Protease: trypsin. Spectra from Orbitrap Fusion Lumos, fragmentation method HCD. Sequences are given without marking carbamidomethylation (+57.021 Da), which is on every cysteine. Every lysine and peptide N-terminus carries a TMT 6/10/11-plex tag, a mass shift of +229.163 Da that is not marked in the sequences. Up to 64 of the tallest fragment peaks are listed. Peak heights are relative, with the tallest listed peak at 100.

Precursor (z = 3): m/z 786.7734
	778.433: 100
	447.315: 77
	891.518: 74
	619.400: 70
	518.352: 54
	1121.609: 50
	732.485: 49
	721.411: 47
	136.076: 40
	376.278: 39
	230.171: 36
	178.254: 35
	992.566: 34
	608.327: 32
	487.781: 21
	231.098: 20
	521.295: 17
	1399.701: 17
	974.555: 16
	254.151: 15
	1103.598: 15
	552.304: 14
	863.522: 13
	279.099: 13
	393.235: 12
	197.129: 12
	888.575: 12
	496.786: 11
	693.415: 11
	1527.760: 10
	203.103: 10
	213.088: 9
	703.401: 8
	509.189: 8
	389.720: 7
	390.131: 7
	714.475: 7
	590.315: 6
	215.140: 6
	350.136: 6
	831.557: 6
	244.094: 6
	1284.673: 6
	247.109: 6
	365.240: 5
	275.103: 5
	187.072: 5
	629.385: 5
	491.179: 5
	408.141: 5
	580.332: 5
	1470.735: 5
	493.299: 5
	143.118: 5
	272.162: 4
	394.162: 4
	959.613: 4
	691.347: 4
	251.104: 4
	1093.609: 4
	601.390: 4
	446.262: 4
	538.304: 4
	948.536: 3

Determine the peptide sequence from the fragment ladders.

The precursor is at m/z 786.7734, its charge is 3+, and its neutral mass is 2357.298 Da.

y ladder, starting at 19.018 for water plus a proton, read from the C-terminus:
y1 376.278: +357.260 = K(+229.16)
y2 447.315: +71.037 = A
y3 518.352: +71.037 = A
y4 619.400: +101.048 = T
y5 732.485: +113.085 = L/I
y6 831.557: +99.072 = V
y7 888.575: +57.018 = G
y8 959.613: +71.038 = A
How far from the last y ion to MH+? 1398.69 = a stretch that the mass alone does not identify

The b ions, taken from the N-terminus, build up from a proton (1.007):
b1 393.235: +392.228 = Y with the terminal +229.16
b2 521.295: +128.060 = Q
b3 608.327: +87.032 = S
b4 721.411: +113.084 = L/I
b5 778.433: +57.022 = G
b6 891.518: +113.085 = L/I
b7 992.566: +101.048 = T
b8 1121.609: +129.043 = E
b9 1284.673: +163.064 = Y
b10 1399.701: +115.028 = D
b11 1470.735: +71.034 = A
b12 1527.760: +57.025 = G

Record: peptide YQSLGLTEYDAGVLTAAK, matched; mass 2357.288 Da, calculated. Note that the steps do not separate L from I.

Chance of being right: 99%
Peak annotations:
136.076: immonium Y
187.072: int. DA
197.129: int. LT-H2O
203.103: int. TE-CO
213.088: int. TE-H2O
215.140: int. LT
230.171: intact tag
231.098: int. TE
244.094: int. DAG
251.104: int. YD-CO
254.151: int. GLT-H2O
272.162: int. GLT
279.099: int. YD
350.136: int. YDA
365.240: a1+
376.278: y1+
390.131: int. EYD-H2O
393.235: b1+
394.162: int. TEY
408.141: int. EYD
447.315: y2+
493.299: a2+
509.189: int. TEYD
518.352: y3+
521.295: b2+
580.332: a3+
590.315: b3-H2O+
601.390: y4-H2O+
608.327: b3+
619.400: y4+
693.415: a4+
703.401: b4-H2O+
714.475: y5-H2O+
721.411: b4+
732.485: y5+
778.433: b5+
831.557: y6+
863.522: a6+
888.575: y7+
891.518: b6+
959.613: y8+
974.555: b7-H2O+
992.566: b7+
1093.609: a8+
1103.598: b8-H2O+
1121.609: b8+
1284.673: b9+
1399.701: b10+
1470.735: b11+
1527.760: b12+